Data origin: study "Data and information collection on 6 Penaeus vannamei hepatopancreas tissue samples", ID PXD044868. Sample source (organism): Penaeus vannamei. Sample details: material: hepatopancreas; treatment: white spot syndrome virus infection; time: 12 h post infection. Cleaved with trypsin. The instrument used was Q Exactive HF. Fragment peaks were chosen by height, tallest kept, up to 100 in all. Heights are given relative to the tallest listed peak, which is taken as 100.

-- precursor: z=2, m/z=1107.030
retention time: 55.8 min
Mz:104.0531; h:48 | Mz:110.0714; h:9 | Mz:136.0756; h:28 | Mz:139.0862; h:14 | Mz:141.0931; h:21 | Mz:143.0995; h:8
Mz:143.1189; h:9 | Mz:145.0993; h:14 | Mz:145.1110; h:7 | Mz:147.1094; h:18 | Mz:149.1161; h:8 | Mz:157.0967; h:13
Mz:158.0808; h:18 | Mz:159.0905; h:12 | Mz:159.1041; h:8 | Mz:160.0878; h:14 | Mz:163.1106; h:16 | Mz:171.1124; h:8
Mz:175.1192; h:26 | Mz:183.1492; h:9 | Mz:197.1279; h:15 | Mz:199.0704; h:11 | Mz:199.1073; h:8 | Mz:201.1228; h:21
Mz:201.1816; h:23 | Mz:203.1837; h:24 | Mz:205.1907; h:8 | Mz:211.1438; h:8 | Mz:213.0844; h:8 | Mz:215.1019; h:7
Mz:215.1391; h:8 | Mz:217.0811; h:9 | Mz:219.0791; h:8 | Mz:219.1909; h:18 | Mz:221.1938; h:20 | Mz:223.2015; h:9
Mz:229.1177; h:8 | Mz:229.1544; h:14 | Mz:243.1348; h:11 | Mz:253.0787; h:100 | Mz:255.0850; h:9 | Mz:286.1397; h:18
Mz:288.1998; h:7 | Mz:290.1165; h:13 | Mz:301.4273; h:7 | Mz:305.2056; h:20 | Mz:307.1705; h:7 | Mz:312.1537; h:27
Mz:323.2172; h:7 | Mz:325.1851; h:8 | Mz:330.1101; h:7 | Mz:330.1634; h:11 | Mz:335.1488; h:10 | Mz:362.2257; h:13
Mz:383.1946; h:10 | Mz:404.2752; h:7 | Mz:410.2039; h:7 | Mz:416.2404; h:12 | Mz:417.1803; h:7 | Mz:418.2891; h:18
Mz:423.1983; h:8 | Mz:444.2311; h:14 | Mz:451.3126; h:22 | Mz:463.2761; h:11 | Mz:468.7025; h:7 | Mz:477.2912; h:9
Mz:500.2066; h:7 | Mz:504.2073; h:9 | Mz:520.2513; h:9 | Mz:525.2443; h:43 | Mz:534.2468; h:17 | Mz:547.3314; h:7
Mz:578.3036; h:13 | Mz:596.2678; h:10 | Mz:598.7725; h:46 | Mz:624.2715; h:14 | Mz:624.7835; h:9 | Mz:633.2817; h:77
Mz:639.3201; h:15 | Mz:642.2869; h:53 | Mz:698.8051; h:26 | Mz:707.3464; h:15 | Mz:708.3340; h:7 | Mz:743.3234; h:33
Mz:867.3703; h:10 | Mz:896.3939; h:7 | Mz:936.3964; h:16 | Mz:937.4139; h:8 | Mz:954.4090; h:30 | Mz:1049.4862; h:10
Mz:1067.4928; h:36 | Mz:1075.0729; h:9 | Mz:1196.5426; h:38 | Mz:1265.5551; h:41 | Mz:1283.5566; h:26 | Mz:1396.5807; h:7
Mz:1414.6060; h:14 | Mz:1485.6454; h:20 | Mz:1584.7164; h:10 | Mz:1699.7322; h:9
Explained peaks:
y2 +IP 229.15
b1 +[iTRAQ8plex]-G 362.23
b2 +T 463.28
b3 +N[Deamidated] 578.30
b4 +E 707.35
b5 +C[Carbamidomethyl] 867.37
b6 +S 954.41
b7 +I 1067.49
b8 +E 1196.54
b9 +S 1283.56
b10 +M 1414.61
b11 +A 1485.65
b12 +V 1584.72
b13 +D 1699.73
y2-H2O 211.14
b6-H2O 936.40
b7-H2O 1049.49
b9-H2O 1265.56
b10-H2O 1396.58
internal-AVD 286.14
internal-SMA 290.12
internal-SIE-H2O 312.15
internal-SIE 330.16
internal-MAVD 417.18
M immonium 104.05
Top hit: [iTRAQ8plex]-GTN[Deamidated]EC[Carbamidomethyl]SIESMAVDITAIP 99%
Molecular formula: C85[13C]7H153N22[15N]O35S2
Matched intensity: 28%
Bond coverage: 14 of 17
Order taken from the database: I14-A16, I17-P18